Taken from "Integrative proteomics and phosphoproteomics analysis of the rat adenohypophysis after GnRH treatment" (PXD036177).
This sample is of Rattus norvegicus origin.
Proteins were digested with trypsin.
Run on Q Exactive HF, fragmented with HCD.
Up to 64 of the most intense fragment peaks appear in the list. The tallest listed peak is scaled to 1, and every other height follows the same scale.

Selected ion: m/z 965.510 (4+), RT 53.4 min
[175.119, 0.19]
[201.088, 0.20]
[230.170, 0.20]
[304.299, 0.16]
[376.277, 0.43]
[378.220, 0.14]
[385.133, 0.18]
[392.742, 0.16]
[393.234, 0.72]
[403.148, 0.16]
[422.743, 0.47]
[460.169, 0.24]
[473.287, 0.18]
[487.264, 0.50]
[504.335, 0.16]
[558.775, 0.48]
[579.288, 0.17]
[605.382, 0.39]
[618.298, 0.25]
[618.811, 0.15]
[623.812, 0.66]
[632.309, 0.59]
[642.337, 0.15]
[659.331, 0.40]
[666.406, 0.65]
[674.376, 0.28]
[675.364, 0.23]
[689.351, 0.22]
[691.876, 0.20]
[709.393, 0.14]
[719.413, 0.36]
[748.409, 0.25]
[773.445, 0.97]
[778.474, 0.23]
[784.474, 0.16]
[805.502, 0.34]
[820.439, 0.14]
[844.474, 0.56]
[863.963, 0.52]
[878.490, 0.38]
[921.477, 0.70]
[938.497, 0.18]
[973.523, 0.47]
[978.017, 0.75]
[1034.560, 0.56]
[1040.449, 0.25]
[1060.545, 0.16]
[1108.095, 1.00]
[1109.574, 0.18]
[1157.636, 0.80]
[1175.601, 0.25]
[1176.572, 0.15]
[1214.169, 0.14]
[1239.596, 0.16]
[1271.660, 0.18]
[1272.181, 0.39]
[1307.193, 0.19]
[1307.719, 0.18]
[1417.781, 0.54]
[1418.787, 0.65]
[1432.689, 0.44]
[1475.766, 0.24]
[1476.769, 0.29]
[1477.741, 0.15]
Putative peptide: [TMT6plex]-YPPSVAESDAADIVFLIDSSDAMK[TMT6plex]PDGIAHIR (0.99)
What each peak is:
175.119,y(1)
201.088,int(AE)
230.170,cleaved tag
393.234,b(1)
403.148,int(AESD)
666.406,y(6)
674.376,b(4)
719.413,y(11)²⁺
773.445,b(5)
820.439,y(13)²⁺
844.474,b(6)
863.963,y(14)²⁺
878.490,y(8)
921.477,y(15)²⁺
973.523,b(7)
978.017,y(16)²⁺
1034.560,y(17)²⁺
1060.545,b(8)
1108.095,y(18)²⁺
1157.636,y(19)²⁺
1175.601,b(9)
1214.169,y(20)²⁺
1271.660,y(21)²⁺
1307.193,y(22)²⁺
1432.689,b(12)